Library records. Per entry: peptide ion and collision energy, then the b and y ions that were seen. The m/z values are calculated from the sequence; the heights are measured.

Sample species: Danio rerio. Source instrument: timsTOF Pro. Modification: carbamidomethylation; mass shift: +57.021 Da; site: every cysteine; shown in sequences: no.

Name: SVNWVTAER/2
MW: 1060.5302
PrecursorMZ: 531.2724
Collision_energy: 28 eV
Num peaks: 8
301.151 318 b3
304.162 407 y2
375.199 229 y3
476.246 999 y4
487.230 81 b4
575.315 496 y5
761.394 414 y6
875.437 422 y7

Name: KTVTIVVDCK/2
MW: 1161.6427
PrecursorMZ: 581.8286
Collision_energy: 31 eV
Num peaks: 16
230.150 408 b2
307.143 326 y2
329.218 377 b3
422.170 785 y3
430.266 714 b4
521.239 714 y4
543.350 387 b5
620.307 764 y5
642.419 408 b6
733.391 826 y6
741.487 398 b7
834.439 999 y7
856.514 775 b8
933.507 550 y8
1016.544 265 b9
1034.555 102 y9

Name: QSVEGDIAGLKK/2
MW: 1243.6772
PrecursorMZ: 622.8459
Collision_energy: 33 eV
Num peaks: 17
216.098 500 b2
275.208 793 y2
315.166 573 b3
388.292 433 y3
444.209 88 b4
445.313 999 y4
501.230 66 b5
516.350 521 y5
616.257 66 b6
629.434 309 y6
744.461 330 y7
800.378 411 b8
801.483 514 y8
857.400 272 b9
930.525 132 y9
1029.594 316 y10
1116.626 228 y11

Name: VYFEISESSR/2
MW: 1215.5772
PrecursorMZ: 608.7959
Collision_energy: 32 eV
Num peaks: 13
262.151 592 y2
263.139 654 b2
349.183 160 y3
410.207 259 b3
478.226 358 y4
539.250 321 b4
565.258 999 y5
652.334 358 b5
678.342 740 y6
807.384 826 y7
954.453 641 y8
955.441 469 b8
1117.516 617 y9

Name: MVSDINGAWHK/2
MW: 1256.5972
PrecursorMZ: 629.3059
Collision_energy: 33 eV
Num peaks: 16
231.116 111 b2
284.172 202 y2
318.148 129 b3
433.175 470 b4
470.251 301 y3
541.288 126 y4
546.259 60 b5
598.310 274 y5
712.353 999 y6
788.361 63 b8
825.437 190 y7
940.464 322 y8
974.440 69 b9
1027.496 581 y9
1111.499 129 b10
1126.564 138 y10

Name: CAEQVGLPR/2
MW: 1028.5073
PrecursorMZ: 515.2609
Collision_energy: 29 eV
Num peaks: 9
232.075 960 b2
272.172 881 y2
361.118 823 b3
442.277 490 y4
541.346 999 y5
669.404 411 y6
758.350 823 b7
798.447 431 y7
869.484 744 y8

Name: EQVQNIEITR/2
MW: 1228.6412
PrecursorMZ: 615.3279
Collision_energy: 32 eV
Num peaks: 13
258.108 413 b2
276.167 237 y2
357.177 413 b3
389.251 392 y3
485.235 224 b4
518.293 904 y4
599.278 95 b5
631.377 349 y5
712.362 194 b6
745.420 999 y6
873.479 926 y7
972.547 487 y8
1100.606 39 y9

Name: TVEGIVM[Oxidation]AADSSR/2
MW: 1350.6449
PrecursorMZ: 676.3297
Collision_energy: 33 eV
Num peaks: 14
201.123 258 b2
330.166 241 b3
349.183 230 y3
387.187 303 b4
464.210 157 y4
500.271 213 b5
535.247 174 y5
606.284 999 y6
746.375 56 b7
753.320 342 y7
852.388 376 y8
965.472 56 y9
1022.494 157 y10
1151.536 157 y11

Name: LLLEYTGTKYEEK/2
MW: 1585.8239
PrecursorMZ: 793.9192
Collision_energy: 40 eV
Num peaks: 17
227.175 591 b2
340.259 957 b3
405.198 535 y3
469.302 563 b4
568.261 127 y4
632.365 267 b5
696.356 999 y5
733.413 141 b6
790.435 422 b7
797.404 689 y6
854.425 141 y7
955.473 900 y8
1019.577 281 b9
1118.536 549 y9
1182.641 310 b10
1247.579 324 y10
1360.663 197 y11